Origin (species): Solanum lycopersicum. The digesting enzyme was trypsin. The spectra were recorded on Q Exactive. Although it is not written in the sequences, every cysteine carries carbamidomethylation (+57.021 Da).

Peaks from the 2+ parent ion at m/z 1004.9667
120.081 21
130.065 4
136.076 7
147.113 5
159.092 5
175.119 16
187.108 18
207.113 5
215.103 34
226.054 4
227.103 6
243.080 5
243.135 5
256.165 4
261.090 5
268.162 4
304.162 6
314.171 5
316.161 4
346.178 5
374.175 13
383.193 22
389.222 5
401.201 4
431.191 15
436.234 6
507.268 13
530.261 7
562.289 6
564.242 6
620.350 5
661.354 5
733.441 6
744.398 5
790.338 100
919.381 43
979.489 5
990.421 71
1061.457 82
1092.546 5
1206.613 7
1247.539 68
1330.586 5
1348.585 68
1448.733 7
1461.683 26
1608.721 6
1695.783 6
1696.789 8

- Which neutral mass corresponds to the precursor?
  From (m/z − 1.00728) × 2 we get 2007.919 Da.

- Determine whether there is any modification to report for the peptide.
  Modifications to report: none.

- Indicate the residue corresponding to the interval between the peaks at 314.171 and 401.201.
  Gap of 87.030 observed, consistent with residue mass 87.032 for serine (S).

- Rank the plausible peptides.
  DVVSFLTWAAEPEMEER (near certain)

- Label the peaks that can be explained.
  m/z 175.119: y1
m/z 304.162: y2
m/z 564.242: y4
m/z 790.338: y6
m/z 919.381: y7
m/z 990.421: y8
m/z 1061.457: y9
m/z 1247.539: y10
m/z 1348.585: y11
m/z 1461.683: y12
m/z 1608.721: y13
m/z 1695.783: y14
m/z 215.103: b2
m/z 314.171: b3
m/z 401.201: b4
m/z 661.354: b6
m/z 1330.586: y11-H2O
m/z 383.193: b4-H2O
m/z 530.261: b5-H2O
m/z 744.398: b7-H2O
m/z 187.108: a2
m/z 227.103: EP internal
m/z 243.080: EM-H2O internal
m/z 261.090: EM internal
m/z 120.081: imm. F
m/z 159.092: imm. W
m/z 1696.789: y14 M+1

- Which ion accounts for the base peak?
  The ion at m/z 790.338 is y6, corresponding to the last 6 residues (PEMEER), charge 1+.

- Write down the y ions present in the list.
  y1, y2, y4, y6, y7, y8, y9, y10, y11, y12, y13 and y14.